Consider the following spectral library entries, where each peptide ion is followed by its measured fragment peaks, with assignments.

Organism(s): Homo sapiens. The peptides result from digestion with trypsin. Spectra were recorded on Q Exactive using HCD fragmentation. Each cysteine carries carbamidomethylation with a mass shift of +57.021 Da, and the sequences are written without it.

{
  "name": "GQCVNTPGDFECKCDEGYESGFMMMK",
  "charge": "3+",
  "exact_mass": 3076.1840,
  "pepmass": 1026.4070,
  "masses": [130.086, 133.043, 134.386, 134.442, 134.498, 134.553, 141.066, 147.113, 152.035, 169.061, 186.088, 203.114, 216.098, 232.112, 238.083, 255.109, 260.107, 270.109, 278.153, 289.132, 309.157, 318.123, 326.184, 329.091, 337.152, 346.118, 354.177, 374.149, 389.180, 400.167, 409.194, 417.185, 445.187, 475.195, 540.234, 542.213, 546.223, 615.254, 625.244, 626.230, 642.266, 643.253, 660.278, 687.302, 706.248, 744.322, 807.312, 831.357, 834.345, 856.847, 857.343, 885.346, 936.863, 959.372, 960.399, 1071.399, 1074.912, 1075.416, 1109.397, 1123.465, 1132.431, 1160.941, 1161.436, 1180.485, 1200.463, 1200.963, 1209.476, 1209.969, 1211.432, 1238.453, 1240.439, 1251.484, 1260.013, 1260.494, 1291.514, 1300.000, 1300.485, 1307.999, 1308.509, 1309.509, 1309.981, 1317.024, 1317.515, 1358.040, 1366.559, 1367.048, 1424.557, 1438.062, 1438.546, 1447.065, 1458.526, 1584.595, 1587.568, 1712.667, 1872.703, 1873.718, 1874.699, 2002.716, 2149.798, 2418.903],
  "heights": [3, 21, 3, 6, 5, 3, 5, 6, 6, 15, 31, 6, 7, 20, 3, 23, 13, 7, 11, 3, 3, 3, 4, 8, 4, 47, 23, 11, 2, 3, 12, 5, 7, 7, 10, 3, 9, 3, 4, 4, 5, 7, 9, 4, 4, 10, 3, 19, 9, 3, 4, 3, 4, 3, 10, 4, 6, 14, 5, 5, 3, 3, 5, 14, 4, 10, 41, 100, 10, 7, 3, 4, 7, 21, 2, 3, 3, 3, 12, 24, 5, 10, 27, 2, 4, 15, 8, 2, 7, 14, 3, 11, 5, 4, 4, 7, 3, 2, 3, 3],
  "ann": ["y1-NH3", "imm. C(cam)", "", "", "", "", "", "y1", "", "b2-NH3", "b2", "", "int(NT)", "int(CV-CO)", "", "", "int(CV)", "int(PGD)", "y2", "int(CK)", "", "a3", "", "b3-NH3", "", "b3", "", "int(CVN)", "", "", "y3", "", "b4", "int(CVNT)", "y4", "", "int(PGDFE)", "", "", "", "b6-H2O", "b6-NH3", "b6", "y5", "int(PGDFEC)", "y6", "", "y7", "", "y14++", "y14++ iso1", "", "y15++", "", "y8", "", "y17++", "y17++ iso1", "", "y9", "y18++", "y19++", "y19++ iso1", "y10", "y20-H2O++", "y20-NH3++", "y20++", "y20++ iso1", "", "", "", "y21-NH3++", "", "b22-H2O++", "y11-H2O", "", "", "y22-H2O++", "y22-NH3++", "", "", "y22++", "y22++ iso1", "y23-NH3++", "y23++", "", "y12", "y24-NH3++", "", "", "", "y13", "", "y14", "y15", "y15 iso1", "", "", "", ""]
}
How sure: confident, 99%

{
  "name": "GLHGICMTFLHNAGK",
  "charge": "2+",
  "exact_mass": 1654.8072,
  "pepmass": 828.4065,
  "masses": [130.950, 138.053, 138.065, 143.117, 147.112, 149.851, 149.962, 186.073, 195.086, 204.085, 204.133, 223.081, 251.148, 252.107, 264.180, 275.169, 280.175, 290.159, 308.170, 323.144, 330.154, 337.195, 347.180, 365.191, 372.185, 389.212, 443.237, 450.279, 468.199, 478.274, 508.260, 509.243, 526.270, 549.251, 589.773, 599.238, 606.272, 610.311, 620.303, 634.304, 638.305, 639.357, 641.791, 670.299, 673.810, 674.825, 677.329, 679.308, 691.325, 709.323, 712.844, 726.843, 734.349, 734.845, 741.357, 743.354, 755.353, 764.361, 769.340, 782.380, 786.421, 790.335, 800.399, 802.380, 810.888, 816.406, 819.401, 819.898, 847.348, 852.385, 870.393, 887.471, 904.378, 932.444, 960.437, 975.408, 989.459, 999.449, 1017.459, 1018.501, 1074.479, 1097.493, 1102.552, 1112.535, 1130.543, 1145.517, 1160.529, 1161.513, 1178.538, 1202.545, 1220.547, 1239.608, 1267.600, 1274.594, 1291.622, 1330.633, 1331.621, 1348.643, 1381.646, 1485.700],
  "heights": [4, 6, 4, 5, 4, 5, 3, 3, 21, 5, 12, 3, 4, 10, 3, 19, 7, 69, 88, 4, 4, 6, 3, 70, 8, 44, 4, 25, 4, 41, 6, 10, 51, 5, 3, 4, 17, 4, 3, 11, 13, 19, 11, 6, 3, 10, 3, 4, 25, 3, 4, 17, 13, 20, 3, 100, 8, 5, 9, 5, 17, 7, 3, 5, 22, 5, 12, 19, 4, 6, 7, 20, 7, 4, 18, 7, 4, 8, 15, 21, 9, 5, 5, 4, 28, 11, 6, 12, 67, 4, 4, 6, 13, 4, 24, 6, 13, 86, 7, 4],
  "ann": ["", "", "", "a2", "y1", "", "", "", "int(HG)", "", "y2", "", "int(LH)", "int(HN)", "", "y3", "a3", "b3-H2O", "b3", "int(HNA)", "", "a4", "b4-H2O", "b4", "y4-NH3", "y4", "", "a5", "int(HGIC)", "b5", "", "y5-NH3", "y5", "", "y10++", "", "", "a6", "", "b11++", "b6", "y6", "", "", "", "y12++", "", "", "b12++", "", "", "b13++", "y13-H2O++", "y13-NH3++", "", "y13++", "b14++", "", "b7", "", "y7", "", "", "", "", "", "precursor-H2O++", "precursor-NH3++", "", "b8-H2O", "b8", "y8", "", "", "", "", "a9", "b9-H2O", "b9", "y9", "", "", "a10", "b10-H2O", "b10", "", "y10-H2O", "y10-NH3", "y10", "", "", "a11", "b11", "y11-NH3", "y11", "y12-H2O", "y12-NH3", "y12", "b12", "y13"]
}
How sure: confident, 99%

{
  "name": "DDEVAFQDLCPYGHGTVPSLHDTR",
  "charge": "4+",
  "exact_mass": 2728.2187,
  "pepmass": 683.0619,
  "masses": [133.043, 136.075, 143.117, 159.091, 165.102, 171.112, 175.118, 183.113, 185.056, 191.118, 195.088, 201.123, 203.066, 213.050, 219.113, 226.081, 229.118, 231.061, 233.128, 244.093, 245.076, 259.107, 264.630, 274.121, 276.134, 276.166, 332.109, 340.150, 342.092, 344.144, 347.171, 357.177, 360.103, 389.148, 391.155, 413.166, 413.213, 431.135, 431.179, 441.161, 455.205, 459.172, 462.203, 500.183, 502.215, 512.213, 512.925, 513.260, 528.253, 530.205, 531.215, 550.264, 556.236, 566.269, 605.773, 610.315, 610.814, 613.278, 621.806, 638.821, 639.330, 641.338, 642.635, 678.985, 679.317, 694.332, 712.341, 720.357, 722.670, 728.366, 734.348, 759.874, 768.880, 807.410, 825.420, 839.885, 840.382, 848.895, 849.398, 872.373, 896.429, 905.436, 905.938, 924.490, 953.946, 962.951, 1009.476, 1017.980, 1018.469, 1025.542, 1026.986, 1027.485, 1082.559, 1100.491, 1101.503, 1211.523, 1219.619, 1261.601, 1276.638, 1536.761],
  "heights": [12, 3, 3, 4, 11, 4, 3, 6, 16, 27, 3, 12, 19, 3, 10, 3, 11, 66, 3, 12, 9, 5, 4, 3, 17, 56, 9, 3, 10, 5, 4, 7, 100, 5, 13, 5, 25, 3, 4, 6, 4, 23, 5, 4, 4, 4, 4, 7, 11, 9, 4, 6, 4, 4, 3, 4, 4, 4, 3, 8, 6, 4, 3, 6, 13, 5, 7, 4, 3, 6, 4, 11, 56, 4, 75, 5, 9, 24, 28, 4, 3, 12, 15, 8, 4, 29, 3, 4, 19, 5, 7, 11, 23, 4, 4, 4, 4, 7, 7, 8],
  "ann": ["imm. C(cam)", "imm. Y", "int(VA-CO)", "", "", "int(VA)", "y1", "int(TV-H2O)", "", "int(AF-CO)", "int(GH)", "int(TV)", "a2", "b2-H2O", "int(AF)", "", "int(EV)", "b2", "", "int(QD)", "int(DE)", "", "y4++", "int(LC)", "int(FQ)", "y2", "a3", "", "b3-H2O", "int(DEV)", "int(AFQ)", "int(QDL)", "b3", "int(DLC)", "", "", "y7++", "", "a4", "b4-H2O", "int(PYGH)", "b4", "", "", "a5", "", "y14+++", "y14+++ iso1", "y4", "b5", "", "int(PSLHD)", "", "y15+++", "", "y11++", "y11++ iso1", "", "", "y12++", "", "y5", "", "", "", "", "", "y13++", "", "y6", "", "y14-H2O++", "y14++", "y7-H2O", "y7", "y15-H2O++", "y15-NH3++", "y15++", "y15++ iso1", "", "y16-H2O++", "y16++", "y16++ iso1", "y8", "y17-H2O++", "y17++", "", "y18-H2O++", "y18-NH3++", "y9", "y18++", "y18++ iso1", "y10", "", "b20++", "", "y11", "", "y12", "y14"]
}
How sure: confident, 99%

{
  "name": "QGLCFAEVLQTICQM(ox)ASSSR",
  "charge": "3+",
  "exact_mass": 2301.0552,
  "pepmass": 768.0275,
  "masses": [130.573, 133.042, 157.016, 175.119, 187.143, 212.103, 242.149, 262.151, 279.722, 279.833, 289.096, 292.208, 299.171, 325.188, 349.183, 381.351, 436.214, 442.177, 453.213, 470.238, 471.689, 498.235, 507.250, 508.187, 519.175, 589.242, 615.304, 654.292, 660.283, 718.346, 722.453, 782.343, 783.359, 788.345, 789.332, 806.351, 877.425, 878.381, 887.412, 888.396, 905.415, 942.377, 991.464, 1018.492, 1055.468, 1092.512, 1156.514, 1157.499, 1212.588, 1220.583, 1229.602, 1284.564, 1874.376, 1997.311],
  "heights": [3, 11, 4, 7, 5, 21, 10, 6, 4, 4, 5, 4, 8, 16, 20, 4, 27, 6, 8, 4, 9, 9, 33, 7, 5, 9, 16, 23, 8, 8, 6, 36, 7, 6, 18, 36, 5, 77, 11, 8, 51, 100, 25, 17, 23, 32, 27, 9, 5, 9, 9, 8, 6, 5],
  "ann": ["", "imm. C(cam)", "", "y1", "", "", "int(LQ)", "y2", "", "", "int(CQ)", "", "b3", "", "y3", "", "y4", "b4-NH3", "", "", "y8++", "", "y5", "int(CFAE)", "", "b5-NH3", "", "y6", "b6-NH3", "y7-CH4SO", "", "y7", "", "b7-H2O", "b7-NH3", "b7", "a8", "y8-CH4SO", "b8-H2O", "b8-NH3", "b8", "y8", "y9-CH4SO", "b9", "y9", "y10-CH4SO", "y10", "", "", "", "b11-H2O", "y11", "", ""]
}
How sure: confident, 99%

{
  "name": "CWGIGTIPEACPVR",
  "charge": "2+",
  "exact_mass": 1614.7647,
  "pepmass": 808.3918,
  "masses": [130.065, 132.081, 133.043, 141.074, 159.092, 169.133, 175.119, 188.049, 256.108, 275.081, 287.081, 302.095, 311.171, 319.123, 329.107, 330.091, 347.117, 354.214, 371.241, 386.128, 396.265, 404.083, 404.094, 404.139, 404.193, 414.704, 424.255, 458.177, 472.206, 489.229, 497.255, 517.220, 518.230, 531.269, 544.199, 546.251, 549.248, 574.246, 585.286, 602.309, 629.291, 637.246, 657.284, 675.295, 731.356, 742.378, 743.350, 760.394, 768.368, 770.368, 799.386, 811.383, 828.272, 828.404, 941.486, 992.490, 1042.539, 1081.539, 1082.558, 1099.305, 1099.557, 1212.641, 1251.640, 1269.662],
  "heights": [6, 1, 2, 2, 4, 1, 2, 4, 2, 8, 2, 1, 2, 46, 1, 1, 28, 2, 6, 1, 1, 1, 1, 71, 2, 1, 1, 1, 2, 10, 1, 6, 1, 4, 1, 1, 1, 1, 1, 12, 1, 1, 6, 1, 1, 5, 1, 1, 1, 4, 4, 2, 1, 100, 18, 1, 13, 4, 2, 2, 85, 14, 1, 41],
  "ann": ["", "", "a1", "", "imm. W", "", "y1", "", "", "", "", "", "", "a2", "b2-H2O", "", "b2", "y3-NH3", "y3", "b3-H2O", "", "", "", "b3", "", "y7++", "", "", "", "a4", "", "b4", "", "y4", "", "a5", "", "b5", "y5-NH3", "y5", "", "", "b6-H2O", "b6", "y6", "", "", "", "", "b7-H2O", "precursor-H2O++", "y7-NH3", "", "y7", "y8", "", "y9", "y10-H2O", "", "", "y10", "y11", "y12-H2O", "y12"]
}
How sure: confident, 99%

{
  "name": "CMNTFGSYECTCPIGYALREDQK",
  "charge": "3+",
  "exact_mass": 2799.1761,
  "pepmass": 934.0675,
  "masses": [130.085, 133.043, 136.075, 143.300, 147.113, 173.074, 183.149, 188.103, 199.054, 201.068, 216.080, 216.098, 239.150, 240.134, 247.056, 257.160, 258.144, 262.085, 264.083, 275.051, 275.171, 291.093, 292.077, 293.113, 345.156, 347.138, 378.126, 388.110, 389.093, 390.197, 406.120, 437.167, 462.146, 472.128, 479.173, 489.157, 490.142, 507.168, 519.239, 540.276, 591.202, 608.232, 609.216, 626.240, 636.226, 645.345, 654.238, 675.341, 694.236, 725.359, 775.884, 781.268, 782.290, 788.423, 805.385, 855.897, 859.460, 911.420, 920.421, 943.338, 951.454, 1001.953, 1015.519, 1022.525, 1045.470, 1061.538, 1062.529, 1064.981, 1073.981, 1079.547, 1138.514, 1143.575, 1147.514, 1161.590, 1189.039, 1189.524, 1192.631, 1198.041, 1237.551, 1246.064, 1246.551, 1255.067, 1256.516, 1271.680, 1272.671, 1289.684, 1326.556, 1436.633, 1449.718, 1550.758, 1552.743, 1565.660, 1710.803, 1711.786, 1815.752, 1839.818, 1872.790, 2019.873, 2120.916, 2234.964],
  "heights": [3, 31, 9, 4, 5, 9, 8, 4, 11, 8, 100, 15, 4, 4, 6, 20, 33, 4, 56, 4, 43, 6, 45, 4, 4, 3, 3, 4, 4, 6, 39, 4, 5, 4, 4, 19, 8, 21, 5, 11, 7, 4, 9, 5, 8, 21, 5, 11, 3, 8, 6, 6, 3, 8, 7, 17, 21, 5, 14, 4, 4, 19, 9, 10, 20, 5, 5, 6, 92, 54, 3, 4, 49, 4, 3, 4, 6, 24, 3, 8, 20, 39, 6, 4, 7, 68, 3, 3, 18, 11, 4, 4, 11, 10, 4, 5, 14, 7, 5, 6],
  "ann": ["y1-NH3", "a1", "imm. Y", "", "y1", "", "", "int(NT-CO)", "", "", "", "int(NT)", "", "", "", "y2-H2O", "y2-NH3", "int(CT)", "a2", "", "y2", "", "b2", "int(YE)", "", "int(MNT)", "a3", "b3-H2O", "b3-NH3", "y3", "b3", "int(GSYE)", "", "", "a4", "b4-H2O", "b4-NH3", "b4", "y4", "y9++", "", "", "", "a5", "b5-H2O", "y11++", "b5", "y5", "b6-NH3", "y12++", "y13++", "b7-NH3", "", "y6", "", "y14++", "y7", "y15-H2O++", "y15++", "b8-H2O", "", "y16++", "", "y8", "y17++", "y9-H2O", "y9-NH3", "y18-H2O++", "y18++", "y9", "y19-H2O++", "", "y19++", "", "y20-H2O++", "y20-NH3++", "y10", "y20++", "", "y21-H2O++", "y21-NH3++", "y21++", "", "y11-H2O", "", "y11", "", "", "y12", "y13", "", "", "y14", "", "", "y15", "", "", "", ""]
}
How sure: confident, 99%